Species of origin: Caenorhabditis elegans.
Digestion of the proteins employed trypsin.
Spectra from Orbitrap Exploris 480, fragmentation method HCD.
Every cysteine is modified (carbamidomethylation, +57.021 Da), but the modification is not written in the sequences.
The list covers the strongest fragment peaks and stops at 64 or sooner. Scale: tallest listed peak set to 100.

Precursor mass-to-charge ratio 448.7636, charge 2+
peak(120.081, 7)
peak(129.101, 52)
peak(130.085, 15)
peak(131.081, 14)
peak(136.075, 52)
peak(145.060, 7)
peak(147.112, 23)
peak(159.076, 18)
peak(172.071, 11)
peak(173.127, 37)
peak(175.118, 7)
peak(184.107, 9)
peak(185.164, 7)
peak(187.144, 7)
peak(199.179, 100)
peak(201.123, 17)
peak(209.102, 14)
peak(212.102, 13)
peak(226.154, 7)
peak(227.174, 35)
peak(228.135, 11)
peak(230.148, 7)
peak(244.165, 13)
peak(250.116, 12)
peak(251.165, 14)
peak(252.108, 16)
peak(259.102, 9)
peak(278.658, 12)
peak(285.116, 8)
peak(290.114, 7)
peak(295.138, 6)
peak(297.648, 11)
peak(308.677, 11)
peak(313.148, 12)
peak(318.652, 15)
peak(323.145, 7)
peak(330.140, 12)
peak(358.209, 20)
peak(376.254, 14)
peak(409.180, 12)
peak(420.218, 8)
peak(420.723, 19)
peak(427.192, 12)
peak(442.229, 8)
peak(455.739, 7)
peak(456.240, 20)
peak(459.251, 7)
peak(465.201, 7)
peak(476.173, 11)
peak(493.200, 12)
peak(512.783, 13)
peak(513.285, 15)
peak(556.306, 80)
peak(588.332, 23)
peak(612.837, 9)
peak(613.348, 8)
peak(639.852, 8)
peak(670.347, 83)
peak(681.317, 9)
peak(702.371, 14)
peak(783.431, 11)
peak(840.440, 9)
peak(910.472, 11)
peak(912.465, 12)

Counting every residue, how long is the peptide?
The peptide is 8 residues long.

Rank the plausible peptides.
LLNPTNPK
Match probability: 0.99
Could also be: n/a

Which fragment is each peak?
147.11 [y1]; 244.17 [y2]; 358.21 [y3]; 459.25 [y4]; 556.31 [y5]; 278.66 [y5 2+]; 670.35 [y6]; 783.43 [y7]; 227.17 [b2]; 129.10 [y1-H2O]; 130.09 [y1-NH3]; 226.15 [y2-H2O]; 442.23 [y4-NH3]; 199.18 [a2]; 295.14 [int NPT-H2O]; 313.15 [int NPT]; 427.19 [int NPTN]

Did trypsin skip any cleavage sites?
Zero missed sites.

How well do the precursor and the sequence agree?
The theoretical value, m/z 448.7636, yields a relative error of -0.1 ppm.

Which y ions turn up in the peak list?
y1, y2, y3, y4, y5, y6 and y7.